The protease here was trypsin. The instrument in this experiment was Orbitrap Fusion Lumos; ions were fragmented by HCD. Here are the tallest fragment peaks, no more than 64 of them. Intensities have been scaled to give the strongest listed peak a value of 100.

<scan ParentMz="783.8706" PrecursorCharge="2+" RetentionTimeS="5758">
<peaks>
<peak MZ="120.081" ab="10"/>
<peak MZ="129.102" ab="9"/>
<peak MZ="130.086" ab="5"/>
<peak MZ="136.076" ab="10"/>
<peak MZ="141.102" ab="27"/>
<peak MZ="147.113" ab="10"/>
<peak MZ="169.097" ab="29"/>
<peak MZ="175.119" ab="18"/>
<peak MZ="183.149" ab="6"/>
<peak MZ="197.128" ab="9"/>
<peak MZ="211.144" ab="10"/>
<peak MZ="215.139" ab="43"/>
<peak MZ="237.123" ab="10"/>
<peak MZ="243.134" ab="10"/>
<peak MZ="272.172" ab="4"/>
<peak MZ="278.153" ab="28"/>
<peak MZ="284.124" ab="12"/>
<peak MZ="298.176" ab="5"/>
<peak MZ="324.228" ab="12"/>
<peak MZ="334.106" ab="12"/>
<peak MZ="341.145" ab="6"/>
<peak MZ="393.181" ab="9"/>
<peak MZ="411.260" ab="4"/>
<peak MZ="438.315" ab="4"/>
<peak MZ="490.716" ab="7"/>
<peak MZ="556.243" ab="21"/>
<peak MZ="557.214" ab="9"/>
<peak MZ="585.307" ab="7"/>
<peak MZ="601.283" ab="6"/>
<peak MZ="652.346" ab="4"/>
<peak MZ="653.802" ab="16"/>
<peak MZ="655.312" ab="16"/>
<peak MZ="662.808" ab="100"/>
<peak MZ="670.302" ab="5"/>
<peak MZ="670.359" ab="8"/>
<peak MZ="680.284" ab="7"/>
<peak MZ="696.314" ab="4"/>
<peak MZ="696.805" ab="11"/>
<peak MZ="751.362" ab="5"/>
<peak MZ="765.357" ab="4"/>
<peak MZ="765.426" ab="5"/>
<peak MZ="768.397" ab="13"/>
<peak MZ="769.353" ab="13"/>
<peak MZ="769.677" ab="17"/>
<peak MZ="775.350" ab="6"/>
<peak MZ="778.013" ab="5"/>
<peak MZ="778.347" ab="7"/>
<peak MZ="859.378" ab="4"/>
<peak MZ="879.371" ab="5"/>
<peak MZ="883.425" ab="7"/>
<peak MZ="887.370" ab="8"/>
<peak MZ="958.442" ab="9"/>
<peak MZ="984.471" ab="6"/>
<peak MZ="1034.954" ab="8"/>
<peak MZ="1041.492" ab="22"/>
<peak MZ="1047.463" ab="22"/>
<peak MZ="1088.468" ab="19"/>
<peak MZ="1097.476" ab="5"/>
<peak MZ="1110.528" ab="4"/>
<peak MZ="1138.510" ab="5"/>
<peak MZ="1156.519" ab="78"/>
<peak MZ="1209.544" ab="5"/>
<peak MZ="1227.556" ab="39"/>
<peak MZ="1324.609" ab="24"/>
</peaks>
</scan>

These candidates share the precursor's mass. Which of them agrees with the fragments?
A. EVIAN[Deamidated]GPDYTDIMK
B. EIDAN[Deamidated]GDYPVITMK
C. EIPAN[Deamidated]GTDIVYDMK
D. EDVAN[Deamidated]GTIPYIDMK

EIPAN[Deamidated]GTDIVYDMK (C).

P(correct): 99%
Peak identities:
ion	m/z
y12^2	662.808
y10	1156.519
a2	215.139
y11	1227.556
int. PA	169.097
y2	278.153
int. PA-28	141.102
y12	1324.609
y9	1041.492
y4	556.243
y5	655.312
y12-18^2	653.802
y6	768.397
int. PAN[Deamidated]	284.124
b2	243.134
imm Y	136.076
y1	147.113
int. IP	211.144
y3	393.181
y1-18	129.102
y7	883.425
y8	984.471
int. PAN[Deamidated]G	341.145
int. IP-28	183.149
y10-18	1138.510
y1-17	130.086
y11-18	1209.544
y6-17	751.362